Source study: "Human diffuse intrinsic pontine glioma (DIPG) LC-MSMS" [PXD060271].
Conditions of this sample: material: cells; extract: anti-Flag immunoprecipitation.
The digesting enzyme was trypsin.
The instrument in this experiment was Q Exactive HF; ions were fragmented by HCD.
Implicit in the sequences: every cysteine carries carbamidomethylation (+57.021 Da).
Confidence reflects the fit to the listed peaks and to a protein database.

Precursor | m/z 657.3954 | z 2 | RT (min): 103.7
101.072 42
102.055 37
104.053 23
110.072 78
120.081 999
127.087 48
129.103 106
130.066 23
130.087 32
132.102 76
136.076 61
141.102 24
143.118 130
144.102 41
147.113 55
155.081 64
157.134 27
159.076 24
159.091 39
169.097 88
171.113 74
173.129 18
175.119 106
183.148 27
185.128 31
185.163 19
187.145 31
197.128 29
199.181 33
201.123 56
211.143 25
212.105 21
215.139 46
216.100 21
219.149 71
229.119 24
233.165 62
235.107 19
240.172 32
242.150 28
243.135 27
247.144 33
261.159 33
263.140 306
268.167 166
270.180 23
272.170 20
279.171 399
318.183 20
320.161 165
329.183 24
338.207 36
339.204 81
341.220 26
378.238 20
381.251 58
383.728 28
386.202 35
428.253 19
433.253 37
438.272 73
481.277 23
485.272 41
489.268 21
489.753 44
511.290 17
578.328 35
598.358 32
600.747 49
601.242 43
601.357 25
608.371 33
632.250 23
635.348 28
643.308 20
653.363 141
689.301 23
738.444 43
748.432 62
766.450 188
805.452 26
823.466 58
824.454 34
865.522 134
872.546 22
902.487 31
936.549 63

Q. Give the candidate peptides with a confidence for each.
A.
* AVPAVLGSAGLVFL 0.99

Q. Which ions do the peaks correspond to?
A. 120.081 [imm. F], 132.102 [y1], 141.102 [PA-28 internal], 143.118 [a2], 159.076 [SA internal], 169.097 [PA internal], 171.113 [b2], 197.128 [VP internal], 216.100 [GSA internal], 219.149 [VF-28 internal], 240.172 [a3], 242.150 [AGL internal], 247.144 [VF internal], 261.159 [y2-18], 268.167 [b3], 270.180 [VLG internal], 279.171 [y2], 329.183 [LGSA internal], 339.204 [b4], 341.220 [AVLG internal], 378.238 [y3], 381.251 [PAVL internal], 438.272 [b5], 608.371 [b7], 748.432 [b9-18], 766.450 [b9], 805.452 [b10-18], 823.466 [b10], 936.549 [b11]

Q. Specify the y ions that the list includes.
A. y1, y2 and y3.

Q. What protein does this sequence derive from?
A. Metal transporter CNNM3 (CNNM3, Q8NE01), residues 221 to 234.

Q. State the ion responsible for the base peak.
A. For m/z 120.081, the assignment is imm. F: the immonium ion of phenylalanine.